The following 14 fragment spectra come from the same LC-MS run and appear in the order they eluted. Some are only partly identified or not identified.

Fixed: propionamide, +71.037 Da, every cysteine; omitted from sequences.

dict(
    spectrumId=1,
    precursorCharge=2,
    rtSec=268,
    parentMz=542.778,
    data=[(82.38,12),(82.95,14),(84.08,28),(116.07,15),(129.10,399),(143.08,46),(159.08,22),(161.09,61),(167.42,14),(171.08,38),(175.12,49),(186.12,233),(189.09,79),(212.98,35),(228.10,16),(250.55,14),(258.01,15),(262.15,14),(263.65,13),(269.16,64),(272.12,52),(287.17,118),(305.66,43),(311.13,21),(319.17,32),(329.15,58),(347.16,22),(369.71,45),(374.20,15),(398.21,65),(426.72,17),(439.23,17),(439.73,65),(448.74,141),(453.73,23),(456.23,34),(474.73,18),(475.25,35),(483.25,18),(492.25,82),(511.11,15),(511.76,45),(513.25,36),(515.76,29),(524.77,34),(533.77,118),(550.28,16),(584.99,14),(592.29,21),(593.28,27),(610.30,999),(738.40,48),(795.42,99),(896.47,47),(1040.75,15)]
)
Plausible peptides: {"TSTGKPGHGSR": "99%"}
Mods: none
Monoisotopic mass: 1083.5421 Da
Explained intensity: 77%
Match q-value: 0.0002
Observed mass: 1083.541 Da
Fragment ions:
610.30  y6
186.12  GK internal
448.74  y9(2+)
533.77  p-18(2+)
287.17  TGK internal
795.42  y8
492.25  y10(2+)
189.09  b2
398.21  y8(2+)
439.73  y9-18(2+)
269.16  TGK-18 internal
161.09  a2
329.15  b4-18
272.12  b3-18
175.12  y1
738.40  y7
896.47  y9
369.71  y7(2+)
305.66  y6(2+)
171.08  b2-18
513.25  y5
475.25  b5
456.23  y4
319.17  y3
84.08  immonium K-17
593.28  y6-17
347.16  b4
159.08  TG internal
592.29  y6-18
483.25  y10-18(2+)
374.20  STGK internal
262.15  y2

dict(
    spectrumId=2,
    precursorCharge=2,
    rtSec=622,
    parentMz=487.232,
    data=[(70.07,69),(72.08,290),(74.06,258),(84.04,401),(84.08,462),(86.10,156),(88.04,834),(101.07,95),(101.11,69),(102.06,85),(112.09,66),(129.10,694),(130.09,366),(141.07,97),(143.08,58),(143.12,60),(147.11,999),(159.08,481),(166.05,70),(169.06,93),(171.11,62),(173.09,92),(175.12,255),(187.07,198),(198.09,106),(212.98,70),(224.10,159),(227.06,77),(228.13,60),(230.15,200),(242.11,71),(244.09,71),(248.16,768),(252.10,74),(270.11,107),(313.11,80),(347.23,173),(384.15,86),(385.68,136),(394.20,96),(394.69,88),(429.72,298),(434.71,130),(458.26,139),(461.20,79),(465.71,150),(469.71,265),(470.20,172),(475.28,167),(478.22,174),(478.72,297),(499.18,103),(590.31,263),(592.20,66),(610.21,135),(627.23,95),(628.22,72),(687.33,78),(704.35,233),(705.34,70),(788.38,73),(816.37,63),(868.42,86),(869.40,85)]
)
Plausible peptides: {"DAT(-h2o)NDQVTK": "85%", "D(-h2o)ATNDQVTK": "5%"}
These differ only in where the modification sits.
Mods: dehydration on T3
Monoisotopic mass: 972.4512 Da
Explained intensity: 77%
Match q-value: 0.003
Observed mass: 972.449 Da
Fragment ions, assuming the first:
147.11  y1
88.04  a1
248.16  y2
129.10  y1-18
159.08  a2
84.08  immonium K-17
84.04  immonium Q-17
130.09  y1-17
429.72  y8(2+)
478.72  p-17(2+)
72.08  immonium V
590.31  y5
74.06  immonium T
704.35  y6
230.15  y2-18
187.07  b2
478.22  p-18(2+)
347.23  y3
475.28  y4
458.26  y4-17
385.68  y7-17(2+)
610.21  b6-17
270.11  b3
198.09  T(-h2o)N internal
499.18  b5
394.20  y7(2+)
101.07  immonium Q
627.23  b6
169.06  b2-18
384.15  b4
313.11  T(-h2o)ND internal
687.33  y6-17
252.10  b3-18
244.09  DQ internal
242.11  a3
101.11  immonium K
228.13  QV internal

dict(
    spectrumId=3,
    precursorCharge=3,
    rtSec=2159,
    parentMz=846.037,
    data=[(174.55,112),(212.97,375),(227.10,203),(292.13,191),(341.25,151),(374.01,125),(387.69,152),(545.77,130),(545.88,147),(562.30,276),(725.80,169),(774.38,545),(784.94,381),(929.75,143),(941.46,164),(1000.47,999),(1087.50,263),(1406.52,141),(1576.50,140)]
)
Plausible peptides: {"YQNLENDEDGAQASPEPDGGVSSR isolated at M+1": "55%"}
Observed mass: 2535.089 Da (M+1 peak)
Fragment ions:
1000.47  y10
774.38  y8
562.30  y6
1087.50  y11
227.10  PE internal
292.13  b2
387.69  y8(2+)

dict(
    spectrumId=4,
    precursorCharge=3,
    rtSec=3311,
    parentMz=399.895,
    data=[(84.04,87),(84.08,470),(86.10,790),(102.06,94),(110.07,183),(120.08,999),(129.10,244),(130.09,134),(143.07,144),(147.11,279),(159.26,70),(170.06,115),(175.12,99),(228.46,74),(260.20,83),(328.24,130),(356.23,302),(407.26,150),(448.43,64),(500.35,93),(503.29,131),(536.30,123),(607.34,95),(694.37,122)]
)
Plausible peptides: {"KGGIFSAEFLK isolated at M+1": "99%"}
Mods: none
Monoisotopic mass: 1195.6601 Da
Explained intensity: 83%
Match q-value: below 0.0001
Observed mass: 1196.663 Da (M+1 peak)
Fragment ions:
120.08  immonium F
86.10  immonium L/I
84.08  immonium K-17
356.23  b4
147.11  y1
129.10  y1-18
407.26  y3
130.09  y1-17
503.29  b5
328.24  a4
536.30  y4
694.37  y6
607.34  y5
102.06  immonium E
84.04  immonium E-18
260.20  y2

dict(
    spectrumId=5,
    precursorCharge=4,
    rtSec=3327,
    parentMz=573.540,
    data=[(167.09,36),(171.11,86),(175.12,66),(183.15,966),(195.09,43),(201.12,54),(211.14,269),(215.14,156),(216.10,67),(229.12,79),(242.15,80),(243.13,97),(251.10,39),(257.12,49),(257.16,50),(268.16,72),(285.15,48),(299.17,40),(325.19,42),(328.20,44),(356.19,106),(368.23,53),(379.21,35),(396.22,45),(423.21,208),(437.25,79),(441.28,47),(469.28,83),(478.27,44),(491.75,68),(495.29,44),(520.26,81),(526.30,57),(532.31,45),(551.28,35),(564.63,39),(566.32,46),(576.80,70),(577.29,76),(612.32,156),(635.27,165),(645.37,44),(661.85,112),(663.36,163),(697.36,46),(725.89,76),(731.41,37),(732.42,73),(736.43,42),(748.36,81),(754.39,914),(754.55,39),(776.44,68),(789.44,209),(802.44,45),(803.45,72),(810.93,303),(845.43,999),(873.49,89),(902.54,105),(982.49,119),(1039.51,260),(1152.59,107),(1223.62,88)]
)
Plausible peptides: unassigned
Observed mass: 2290.131 Da

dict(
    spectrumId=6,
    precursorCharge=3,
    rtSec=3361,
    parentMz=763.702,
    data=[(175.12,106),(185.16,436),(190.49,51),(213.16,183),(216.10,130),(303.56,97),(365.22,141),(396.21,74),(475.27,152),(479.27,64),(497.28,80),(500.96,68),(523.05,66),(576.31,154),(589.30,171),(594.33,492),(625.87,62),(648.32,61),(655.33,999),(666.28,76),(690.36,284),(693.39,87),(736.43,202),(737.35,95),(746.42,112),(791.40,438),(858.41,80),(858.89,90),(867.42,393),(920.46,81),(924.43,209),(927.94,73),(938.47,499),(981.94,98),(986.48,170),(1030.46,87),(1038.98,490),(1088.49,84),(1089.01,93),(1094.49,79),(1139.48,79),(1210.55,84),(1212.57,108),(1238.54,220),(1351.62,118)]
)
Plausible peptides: no reliable match
Observed mass: 2288.084 Da

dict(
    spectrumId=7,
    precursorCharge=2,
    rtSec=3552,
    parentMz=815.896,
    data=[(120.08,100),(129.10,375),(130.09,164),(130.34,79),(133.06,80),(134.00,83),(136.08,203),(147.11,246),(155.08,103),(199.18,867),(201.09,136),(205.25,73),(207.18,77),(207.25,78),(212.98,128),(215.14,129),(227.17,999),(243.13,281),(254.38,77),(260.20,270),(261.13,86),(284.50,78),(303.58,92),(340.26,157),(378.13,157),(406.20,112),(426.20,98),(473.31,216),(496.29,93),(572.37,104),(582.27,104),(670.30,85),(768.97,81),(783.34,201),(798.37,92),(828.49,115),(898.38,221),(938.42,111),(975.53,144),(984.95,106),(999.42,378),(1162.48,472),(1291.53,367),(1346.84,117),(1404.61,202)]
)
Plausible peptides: {"LLLEYTDSNYEE(me)K": "45%", "LLLEYTDSNYE(me)EK": "45%"}
These differ only in where the modification sits.
Observed mass: 1629.777 Da
Fragment ions, assuming the first:
227.17  b2
199.18  a2
1162.48  y9
999.42  y8
129.10  y1-18
1291.53  y10
243.13  LE internal
147.11  y1
898.38  y7
136.08  immonium Y
1404.61  y11
783.34  y6
130.09  y1-17
340.26  b3
215.14  LE-28 internal
406.20  LEY internal
582.27  y4

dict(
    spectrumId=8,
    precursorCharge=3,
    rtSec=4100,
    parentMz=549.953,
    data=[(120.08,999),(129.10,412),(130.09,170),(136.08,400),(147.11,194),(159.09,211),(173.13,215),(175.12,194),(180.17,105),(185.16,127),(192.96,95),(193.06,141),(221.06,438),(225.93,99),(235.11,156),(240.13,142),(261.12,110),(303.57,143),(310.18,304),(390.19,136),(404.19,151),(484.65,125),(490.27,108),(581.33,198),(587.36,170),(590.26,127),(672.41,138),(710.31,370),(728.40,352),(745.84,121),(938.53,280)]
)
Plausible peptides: {"GM(diox)VDKFPLFTAVYK": "85%"}
Mods: dioxidation on M2
Monoisotopic mass: 1646.8378 Da
Explained intensity: 65%
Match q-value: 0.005
Observed mass: 1646.837 Da
Fragment ions:
120.08  immonium F
221.06  b2
129.10  y1-18
136.08  immonium Y
710.31  b6
728.40  y6
310.18  y2
938.53  y8
581.33  y5
147.11  y1
130.09  y1-17
404.19  b7(2+)
193.06  a2
490.27  VDKF internal

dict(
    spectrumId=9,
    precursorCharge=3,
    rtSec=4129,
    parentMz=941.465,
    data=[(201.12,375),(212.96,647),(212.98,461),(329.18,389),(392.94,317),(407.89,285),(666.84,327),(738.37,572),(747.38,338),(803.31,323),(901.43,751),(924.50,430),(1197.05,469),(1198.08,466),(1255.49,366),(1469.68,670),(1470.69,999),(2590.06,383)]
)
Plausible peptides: {"LSQVTENYLCKPEDNIYSIDFTR isolated at M+3": "35%", "LSQVTEN(deam)YLCKPEDNIYSIDFTR isolated at M+2": "20%"}
The 1 Da shift has two readings: isotope or deamidation.
Observed mass: 2821.373 Da (M+3 peak)
Fragment ions, assuming the first:
1470.69  y12 13C
901.43  y7
1469.68  y12
738.37  y6
329.18  b3
201.12  b2

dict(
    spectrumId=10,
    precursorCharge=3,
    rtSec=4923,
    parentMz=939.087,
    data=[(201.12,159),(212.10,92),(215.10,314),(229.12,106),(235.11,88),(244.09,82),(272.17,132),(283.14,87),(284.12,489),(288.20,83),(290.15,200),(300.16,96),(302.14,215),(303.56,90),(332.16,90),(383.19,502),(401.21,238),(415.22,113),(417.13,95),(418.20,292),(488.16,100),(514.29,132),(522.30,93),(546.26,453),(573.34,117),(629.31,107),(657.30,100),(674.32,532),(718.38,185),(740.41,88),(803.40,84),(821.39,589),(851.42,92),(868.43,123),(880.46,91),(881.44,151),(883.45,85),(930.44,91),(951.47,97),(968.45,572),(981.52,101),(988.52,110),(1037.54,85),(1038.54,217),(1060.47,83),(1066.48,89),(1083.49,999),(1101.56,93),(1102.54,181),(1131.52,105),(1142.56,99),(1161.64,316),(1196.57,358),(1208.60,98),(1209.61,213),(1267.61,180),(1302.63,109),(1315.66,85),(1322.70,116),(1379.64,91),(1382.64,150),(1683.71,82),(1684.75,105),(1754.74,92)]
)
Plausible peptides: {"DVSVLDTDSQAGDEDALDFFQQQDR isolated at M+1": "99%"}
Mods: none
Monoisotopic mass: 2813.2264 Da
Explained intensity: 64%
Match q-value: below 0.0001
Observed mass: 2814.239 Da (M+1 peak)
Fragment ions:
1083.49  y8
821.39  y6
968.45  y7
674.32  y5
383.19  b4-18
284.12  b3-18
546.26  y4
1196.57  y9
215.10  b2
418.20  y3
401.21  b4
302.14  b3
290.15  y2
1267.61  y10
201.12  LD-28 internal
1382.64  y11
514.29  b5
415.22  SVLD internal
629.31  b6
229.12  LD internal
1131.52  b11
657.30  y5-17
300.16  DAL internal
417.13  GDED internal
1754.74  y15
1060.47  b10
1683.71  y14
244.09  QD internal

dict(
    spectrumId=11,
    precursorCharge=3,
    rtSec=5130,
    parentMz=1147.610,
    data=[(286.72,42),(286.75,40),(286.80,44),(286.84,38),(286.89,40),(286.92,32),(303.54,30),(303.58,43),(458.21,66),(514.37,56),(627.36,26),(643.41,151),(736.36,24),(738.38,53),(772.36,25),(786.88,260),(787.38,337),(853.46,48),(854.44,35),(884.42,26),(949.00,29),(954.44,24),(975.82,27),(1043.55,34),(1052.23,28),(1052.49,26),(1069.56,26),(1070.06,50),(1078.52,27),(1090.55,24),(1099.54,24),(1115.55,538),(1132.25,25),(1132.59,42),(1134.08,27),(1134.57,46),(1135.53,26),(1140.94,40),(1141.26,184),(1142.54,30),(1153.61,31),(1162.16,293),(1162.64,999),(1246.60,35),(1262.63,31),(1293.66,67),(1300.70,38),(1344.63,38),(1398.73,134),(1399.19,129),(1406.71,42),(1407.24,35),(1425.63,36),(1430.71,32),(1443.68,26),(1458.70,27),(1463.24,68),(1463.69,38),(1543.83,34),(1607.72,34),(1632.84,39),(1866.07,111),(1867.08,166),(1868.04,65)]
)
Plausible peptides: {"SAKPSRPEFDWRDPLLLEEQ(deam)LTADEILIR isolated at M+2": "85%"}
Mods: deamidation on Q20
Monoisotopic mass: 3437.7831 Da
Explained intensity: 63%
Observed mass: 3439.808 Da (M+2 peak)
Fragment ions:
1162.64  y19(2+)
1115.55  b10
787.38  b13(2+) 13C
786.88  b13(2+)
1141.26  p-17(3+)
1867.08  y16
643.41  y5
1463.24  b25(2+)
1293.66  y21(2+)
458.21  DWR internal
514.37  y4
1070.06  b18(2+) 13C
853.46  b8
1406.71  y23(2+)
1140.94  p-18(3+)
1632.84  b28(2+)
1543.83  y13
1430.71  y12
1153.61  y19-18(2+)
1134.08  b19(2+)
627.36  b6
1069.56  b18(2+)

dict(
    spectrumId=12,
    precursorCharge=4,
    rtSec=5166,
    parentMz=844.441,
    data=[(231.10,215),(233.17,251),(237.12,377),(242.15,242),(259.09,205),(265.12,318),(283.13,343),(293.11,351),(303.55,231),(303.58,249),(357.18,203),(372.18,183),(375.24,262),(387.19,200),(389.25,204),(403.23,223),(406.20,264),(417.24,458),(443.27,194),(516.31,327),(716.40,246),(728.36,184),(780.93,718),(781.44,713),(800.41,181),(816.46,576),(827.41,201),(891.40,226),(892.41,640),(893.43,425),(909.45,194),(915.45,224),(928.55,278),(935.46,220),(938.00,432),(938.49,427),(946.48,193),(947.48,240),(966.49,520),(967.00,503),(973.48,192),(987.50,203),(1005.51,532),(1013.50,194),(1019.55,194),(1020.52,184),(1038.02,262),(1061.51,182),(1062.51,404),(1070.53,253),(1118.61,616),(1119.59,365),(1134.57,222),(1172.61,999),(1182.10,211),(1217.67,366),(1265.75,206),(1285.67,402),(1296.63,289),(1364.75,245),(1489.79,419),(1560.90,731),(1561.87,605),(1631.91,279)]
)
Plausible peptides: {"IVTESLNTSQYTYEIAPVFVLMEEEVLKK isolated at M+1": "30%", "IVTESLN(deam)TSQYTYEIAPVFVLMEEEVLKK": "25%"}
The 1 Da shift has two readings: isotope or deamidation.
Observed mass: 3373.735 Da (M+1 peak)
Fragment ions, assuming the first:
1560.90  y13
780.93  y13(2+)
1118.61  y9
816.46  y14(2+)
1005.51  y8
1217.67  y10
1631.91  y14
406.20  YEI internal
1364.75  y11
987.50  y8-18

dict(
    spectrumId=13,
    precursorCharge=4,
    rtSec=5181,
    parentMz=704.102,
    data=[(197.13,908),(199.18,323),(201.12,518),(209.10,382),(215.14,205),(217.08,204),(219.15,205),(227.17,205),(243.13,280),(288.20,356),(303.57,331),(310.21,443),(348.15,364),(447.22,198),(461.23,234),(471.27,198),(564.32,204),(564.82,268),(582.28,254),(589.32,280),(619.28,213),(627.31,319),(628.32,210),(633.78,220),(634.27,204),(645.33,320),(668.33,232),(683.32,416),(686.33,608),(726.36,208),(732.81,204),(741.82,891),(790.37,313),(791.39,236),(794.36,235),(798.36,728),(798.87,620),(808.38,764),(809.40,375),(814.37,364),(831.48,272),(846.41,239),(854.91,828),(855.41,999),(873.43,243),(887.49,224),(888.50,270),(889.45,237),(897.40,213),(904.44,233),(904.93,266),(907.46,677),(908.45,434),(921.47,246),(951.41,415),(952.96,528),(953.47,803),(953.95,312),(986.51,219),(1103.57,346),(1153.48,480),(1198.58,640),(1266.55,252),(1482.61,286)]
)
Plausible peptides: {"LPYSPSYVPVILSELSDHMTFMER isolated at M+2": "98%"}
Mods: none
Monoisotopic mass: 2810.3659 Da
Explained intensity: 65%
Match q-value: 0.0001
Observed mass: 2812.379 Da (M+2 peak)
Fragment ions:
855.41  y14(2+) 13C
197.13  VP internal
741.82  y12(2+)
854.91  y14(2+)
953.47  y16(2+) 13C
808.38  b7
798.36  y13(2+)
907.46  b8
952.96  y16(2+)
201.12  LS internal
1153.48  y9
310.21  PVI internal
683.32  y5
951.41  y7
209.10  y3-18(2+)
348.15  PYS internal
814.37  y6
1103.57  b10
199.18  IL-28 internal
645.33  b6
627.31  b6-18
790.37  b7-18
1482.61  y12
243.13  EL internal
582.28  y4
1266.55  y10
889.45  b8-18
461.23  b4
904.44  y15(2+)
633.78  y10(2+)
986.51  b9-18
215.14  EL-28 internal
227.17  IL internal
732.81  y12-18(2+)
217.08  SE internal
447.22  PSYV internal

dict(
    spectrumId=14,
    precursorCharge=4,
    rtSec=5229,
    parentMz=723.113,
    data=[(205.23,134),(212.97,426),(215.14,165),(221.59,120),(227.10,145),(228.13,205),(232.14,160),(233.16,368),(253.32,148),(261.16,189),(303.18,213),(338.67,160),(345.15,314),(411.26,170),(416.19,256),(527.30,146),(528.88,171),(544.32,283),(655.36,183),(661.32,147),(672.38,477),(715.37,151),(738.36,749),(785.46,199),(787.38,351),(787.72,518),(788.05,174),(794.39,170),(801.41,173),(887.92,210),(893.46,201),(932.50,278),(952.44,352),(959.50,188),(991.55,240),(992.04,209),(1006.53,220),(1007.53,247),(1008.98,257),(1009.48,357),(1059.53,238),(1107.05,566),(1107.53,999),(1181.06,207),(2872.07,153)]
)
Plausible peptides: {"TGWALFPVLEHELESQFIDEDTRR isolated at M+1": "90%"}
Mods: none
Monoisotopic mass: 2887.4141 Da
Explained intensity: 30%
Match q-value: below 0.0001
Observed mass: 2888.423 Da (M+1 peak)
Fragment ions:
738.36  y18(3+)
1107.05  b19(2+)
1009.48  y16(2+) 13C
952.44  y15(2+)
787.38  y19(3+)
345.15  b3
1008.98  y16(2+)
416.19  b4
887.92  y14(2+)
338.67  y5(2+)

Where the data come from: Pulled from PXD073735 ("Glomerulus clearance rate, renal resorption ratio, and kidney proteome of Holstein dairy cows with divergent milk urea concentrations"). The sample was obtained from Bos taurus. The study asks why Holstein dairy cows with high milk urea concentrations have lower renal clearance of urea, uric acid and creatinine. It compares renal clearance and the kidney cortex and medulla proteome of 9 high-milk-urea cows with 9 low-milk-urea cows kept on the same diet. Digested with trypsin. Source instrument: Q Exactive HF.